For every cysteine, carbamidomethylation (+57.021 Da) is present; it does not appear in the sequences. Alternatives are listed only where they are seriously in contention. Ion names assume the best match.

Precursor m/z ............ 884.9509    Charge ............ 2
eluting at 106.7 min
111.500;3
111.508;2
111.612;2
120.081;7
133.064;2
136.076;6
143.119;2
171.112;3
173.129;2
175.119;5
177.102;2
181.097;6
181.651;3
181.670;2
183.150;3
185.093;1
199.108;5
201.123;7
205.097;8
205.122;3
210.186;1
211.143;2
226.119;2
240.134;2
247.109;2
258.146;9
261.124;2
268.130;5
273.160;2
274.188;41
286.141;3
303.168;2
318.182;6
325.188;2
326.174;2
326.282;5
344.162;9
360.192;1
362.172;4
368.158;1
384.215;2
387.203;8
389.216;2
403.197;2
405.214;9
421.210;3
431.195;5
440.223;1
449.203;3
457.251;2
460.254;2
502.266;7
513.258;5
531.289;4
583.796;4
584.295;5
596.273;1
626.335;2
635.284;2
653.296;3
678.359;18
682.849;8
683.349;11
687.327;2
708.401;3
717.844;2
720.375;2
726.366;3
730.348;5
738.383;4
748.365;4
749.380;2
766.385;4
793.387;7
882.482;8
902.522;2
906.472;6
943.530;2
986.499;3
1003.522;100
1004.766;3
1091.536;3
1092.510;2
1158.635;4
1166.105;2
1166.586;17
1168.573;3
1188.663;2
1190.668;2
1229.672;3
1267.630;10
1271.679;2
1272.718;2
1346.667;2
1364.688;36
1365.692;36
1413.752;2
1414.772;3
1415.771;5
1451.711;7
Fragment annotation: y1 +R at 175.119, y2 +V at 274.188, y3 +D at 389.216, y4 +A at 460.254, y5 +A at 531.289, y6 +F at 678.359, y7 +D at 793.387, y8 +L at 906.472, y9 +P at 1003.522, y10 +Y at 1166.586, y10(2+) at 583.796, y11 +T at 1267.630, y12 +P at 1364.688, y12(2+) at 682.849, y13 +S at 1451.711, y13(2+) at 726.366, b2 +FG at 205.097, b3 +I at 318.182, b4 +S at 405.214, b5 +P at 502.266, b7 +TY at 766.385, b10 +PLD at 1091.536, y9-NH3 at 986.499, y12-H2O at 1346.667, y13-NH3(2+) at 717.844, b4-H2O at 387.203, b7-H2O at 748.365, a2 at 177.102, a7 at 738.383, internal GI-CO at 143.119, internal GI at 171.112, internal IS-CO at 173.129, internal PT-H2O at 181.097, internal PL-CO at 183.150, internal SP at 185.093, internal PT at 199.108, internal IS at 201.123, internal PL at 211.143, internal GIS-H2O at 240.134, internal GIS at 258.146, internal YP at 261.124, internal SPT-H2O at 268.130, internal SPT at 286.141, internal PLD at 326.174, internal PTY-H2O at 344.162, internal PTY at 362.172, internal SPTY at 449.203, F immonium at 120.081, Y immonium at 136.076, y10(2+)+i at 584.295, y12(2+)+i at 683.349, y12+i at 1365.692
Possible identities:
- FGISPTYPLDFAADVR - almost certain, 99%
Mods: none; Monoisotopic mass: 1767.8832 Da; Precursor error: +2.3 ppm; Matched intensity: 79%; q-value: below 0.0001; Source protein: Phospholipase C B (plcB, P9WIB3); Position in protein: 283-298; Measured neutral mass: 1767.887 Da; Residues the ladder does not order: F1-G2

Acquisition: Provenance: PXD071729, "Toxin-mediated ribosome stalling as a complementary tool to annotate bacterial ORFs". Source species: Mycobacterium tuberculosis H37Rv. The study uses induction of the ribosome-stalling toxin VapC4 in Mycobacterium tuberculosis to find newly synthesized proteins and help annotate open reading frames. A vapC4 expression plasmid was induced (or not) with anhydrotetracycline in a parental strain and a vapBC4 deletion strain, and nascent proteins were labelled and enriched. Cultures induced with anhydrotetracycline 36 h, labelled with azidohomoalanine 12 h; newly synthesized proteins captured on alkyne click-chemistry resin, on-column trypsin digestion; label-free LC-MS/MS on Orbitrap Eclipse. Digestion enzyme: trypsin. Spectra from Orbitrap Eclipse.